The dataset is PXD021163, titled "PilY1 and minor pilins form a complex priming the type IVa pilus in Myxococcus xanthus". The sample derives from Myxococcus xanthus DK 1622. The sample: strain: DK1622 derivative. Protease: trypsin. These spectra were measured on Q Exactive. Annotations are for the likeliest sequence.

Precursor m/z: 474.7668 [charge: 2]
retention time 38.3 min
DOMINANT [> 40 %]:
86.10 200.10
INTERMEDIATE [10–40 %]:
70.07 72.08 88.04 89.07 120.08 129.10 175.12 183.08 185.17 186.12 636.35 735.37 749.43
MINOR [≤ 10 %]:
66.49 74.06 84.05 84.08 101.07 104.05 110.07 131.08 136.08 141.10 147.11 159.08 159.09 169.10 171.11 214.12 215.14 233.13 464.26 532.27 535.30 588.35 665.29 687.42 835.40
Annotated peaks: 175.12 = y1 +R, 464.26 = y4 +AFA, 535.30 = y5 +A, 636.35 = y6 +T, 749.43 = y7 +L, 200.10 = b2 +AQ, 183.08 = b2-NH3, 215.14 = int LT, 74.06 = immonium T, 84.05 = immonium Q-NH3, 86.10 = immonium L/I, 101.07 = immonium Q, 120.08 = immonium F
Leading candidate: AQLTAAFAR - almost certain, 99%
Elemental formula: C42H69N13O12
Calculated mass: 947.5189 Da
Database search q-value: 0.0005
Source protein: mevalonate kinase (mvk, Q1D2E9)
Position in protein: 63-71
Observed mass: 947.519 Da